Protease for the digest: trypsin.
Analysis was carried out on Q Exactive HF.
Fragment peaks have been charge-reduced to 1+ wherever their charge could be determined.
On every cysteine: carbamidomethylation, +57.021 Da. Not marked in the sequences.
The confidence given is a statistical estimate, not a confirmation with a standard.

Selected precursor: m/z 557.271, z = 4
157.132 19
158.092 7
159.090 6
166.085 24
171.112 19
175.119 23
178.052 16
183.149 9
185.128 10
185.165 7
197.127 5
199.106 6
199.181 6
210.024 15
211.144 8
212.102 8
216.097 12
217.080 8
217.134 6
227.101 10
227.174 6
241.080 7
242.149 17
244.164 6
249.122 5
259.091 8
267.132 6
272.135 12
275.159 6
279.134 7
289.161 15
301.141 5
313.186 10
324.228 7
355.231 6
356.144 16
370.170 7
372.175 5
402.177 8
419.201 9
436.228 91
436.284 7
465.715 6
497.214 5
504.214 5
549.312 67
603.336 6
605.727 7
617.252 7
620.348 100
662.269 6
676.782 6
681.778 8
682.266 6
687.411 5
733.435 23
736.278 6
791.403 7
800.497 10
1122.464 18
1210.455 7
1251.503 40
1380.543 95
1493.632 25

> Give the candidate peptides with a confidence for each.
AVMNDHHTSEEELLAIFNR [99%]

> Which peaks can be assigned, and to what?
int. LA-CO = 157.132 | y1-NH3 = 158.092 | b2 = 171.112 | y1 = 175.119 | int. LA = 185.128 | int. LL-CO = 199.181 | int. SE = 217.080 | int. LL = 227.174 | int. EE-H2O = 241.080 | int. EE = 259.091 | y2-NH3 = 272.135 | y4(2+) = 275.159 | y2 = 289.161 | int. EEL = 372.175 | y3-NH3 = 419.201 | y3 = 436.228 | b9(2+) = 497.214 | y4 = 549.312 | b11-H2O(2+) = 617.252 | y5 = 620.348 | b12-H2O(2+) = 681.778 | b12-NH3(2+) = 682.266 | y6 = 733.435 | b10 = 1122.464 | b11 = 1251.503 | b12 = 1380.543 | b13 = 1493.632

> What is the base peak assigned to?
The identity of the m/z 620.348 peak is y5: the last 5 residues (AIFNR), charge 1+.

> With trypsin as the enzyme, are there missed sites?
No, none.

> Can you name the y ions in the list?
y1, y2, y3, y4, y5 and y6.